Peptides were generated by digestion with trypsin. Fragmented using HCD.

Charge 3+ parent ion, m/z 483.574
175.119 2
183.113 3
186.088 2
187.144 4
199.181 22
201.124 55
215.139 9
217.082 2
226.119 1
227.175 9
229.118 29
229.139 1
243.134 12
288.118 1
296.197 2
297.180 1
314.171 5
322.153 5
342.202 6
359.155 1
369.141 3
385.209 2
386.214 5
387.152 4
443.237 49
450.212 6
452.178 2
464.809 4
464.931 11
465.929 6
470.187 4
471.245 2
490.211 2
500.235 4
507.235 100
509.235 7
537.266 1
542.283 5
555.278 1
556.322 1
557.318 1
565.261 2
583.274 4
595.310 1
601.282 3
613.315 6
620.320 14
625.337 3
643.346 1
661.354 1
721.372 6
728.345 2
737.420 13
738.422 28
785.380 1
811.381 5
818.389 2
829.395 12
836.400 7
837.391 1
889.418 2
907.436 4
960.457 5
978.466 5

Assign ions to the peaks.
y1 +R (175.119), y2 +M[Oxidation] (322.153), y3 +Q (450.212), y4 +G (507.235), y5 +I (620.320), y6 +T (721.372), y7 +D (836.400), y8 +A (907.436), y9 +A (978.466), b2 +DL (229.118), b3 +I (342.202), b4 +E (471.245), b5 +A (542.283), b6 +A (613.315), b7 +D (728.345), b8 +T (829.395), y3-CH4SO (386.214), y4-CH4SO (443.237), y4-NH3 (490.211), y5-CH4SO (556.322), y7-H2O (818.389), y8-H2O (889.418), y9-H2O (960.457), b6-H2O (595.310), b8-H2O (811.381), a2 (201.124), int GQ (186.088), int TI-CO (187.144), int LI-CO (199.181), int TI (215.139), int DT (217.082), int LI (227.175), int IE (243.134), int ADT (288.118), int IEA (314.171), int AADT (359.155), int IEAA (385.209), int EAAD (387.152)

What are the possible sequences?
{"DLIEAADTIGQM[Oxidation]R": 0.99}

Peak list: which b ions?
b2, b3, b4, b5, b6, b7 and b8.

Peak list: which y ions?
y1, y2, y3, y4, y5, y6, y7, y8 and y9.

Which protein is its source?
Conserved oligomeric Golgi complex subunit 1 (COG1, Q8WTW3), residues 58 to 70.

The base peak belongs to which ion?
Identity of m/z 507.235: y4 - the last 4 residues (GQMR), charge 1+.